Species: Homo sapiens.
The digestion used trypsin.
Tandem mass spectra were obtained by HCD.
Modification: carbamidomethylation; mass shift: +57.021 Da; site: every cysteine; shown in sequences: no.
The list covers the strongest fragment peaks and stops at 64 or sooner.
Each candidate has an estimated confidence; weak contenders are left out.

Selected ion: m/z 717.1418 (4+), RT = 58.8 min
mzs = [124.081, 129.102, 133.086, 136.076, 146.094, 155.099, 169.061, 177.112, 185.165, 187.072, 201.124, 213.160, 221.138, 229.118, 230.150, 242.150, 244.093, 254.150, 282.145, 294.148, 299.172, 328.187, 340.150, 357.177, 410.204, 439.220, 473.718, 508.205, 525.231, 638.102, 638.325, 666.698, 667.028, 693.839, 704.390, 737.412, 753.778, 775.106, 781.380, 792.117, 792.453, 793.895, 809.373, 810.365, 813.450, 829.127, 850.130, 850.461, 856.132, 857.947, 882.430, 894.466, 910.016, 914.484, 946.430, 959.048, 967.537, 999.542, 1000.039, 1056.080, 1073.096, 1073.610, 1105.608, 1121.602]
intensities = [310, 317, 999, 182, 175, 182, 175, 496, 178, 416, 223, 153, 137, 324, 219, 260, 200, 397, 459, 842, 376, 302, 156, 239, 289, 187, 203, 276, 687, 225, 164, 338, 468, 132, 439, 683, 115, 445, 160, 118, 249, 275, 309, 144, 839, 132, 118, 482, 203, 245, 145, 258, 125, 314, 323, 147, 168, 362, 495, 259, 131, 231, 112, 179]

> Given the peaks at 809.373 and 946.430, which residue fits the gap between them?
With a residue mass of 137.059, histidine (H) matches the gap of 137.057.

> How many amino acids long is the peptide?
It has 26 residues.

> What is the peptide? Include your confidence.
EGLQDIVIGIIKTVAQQIHGTEIDM[+15.9949]K
Match probability: 0.99

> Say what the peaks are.
y2 at 294.148; y7 at 809.373; y8 at 946.430; y8 2+ at 473.718; y11 3+ at 439.220; y12 2+ at 693.839; y14 2+ at 793.895; y15 2+ at 857.947; y16 2+ at 914.484; y18 2+ at 999.542; y18 3+ at 666.698; y19 2+ at 1056.080; y19 3+ at 704.390; y20 2+ at 1105.608; y20 3+ at 737.412; y21 3+ at 775.106; y22 3+ at 813.450; y23 3+ at 856.132; b2 at 187.072; y1-H2O at 129.102; y2-CH4SO at 230.150; y8-CH4SO at 882.430; y18-CH4SO 2+ at 967.537; y20-CH4SO 2+ at 1073.610; b2-H2O at 169.061; b3-H2O at 282.145; b4-H2O at 410.204; b5-H2O at 525.231; b8-H2O at 850.461; internal-IV-CO at 185.165; internal-TV at 201.124; internal-IV at 213.160; internal-DI at 229.118; internal-LQ at 242.150; internal-QD at 244.093; internal-GLQ at 299.172; internal-DIV at 328.187; internal-LQD at 357.177; y18 3+ M+1 at 667.028; y18 2+ M+1 at 1000.039

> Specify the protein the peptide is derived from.
Guanylate cyclase soluble subunit beta-1 (GUCY1B1, Q02153), residues 140 to 165.

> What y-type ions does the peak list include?
y2, y7, y8, y11, y12, y14, y15, y16, y18, y19, y20, y21, y22 and y23.

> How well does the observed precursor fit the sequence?
The theoretical m/z is 717.1402, which gives an error of +2.2 ppm.

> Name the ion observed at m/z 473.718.
At m/z 473.718: y8 2+, corresponding to the last 8 residues (HGTEIDMK), charge 2+.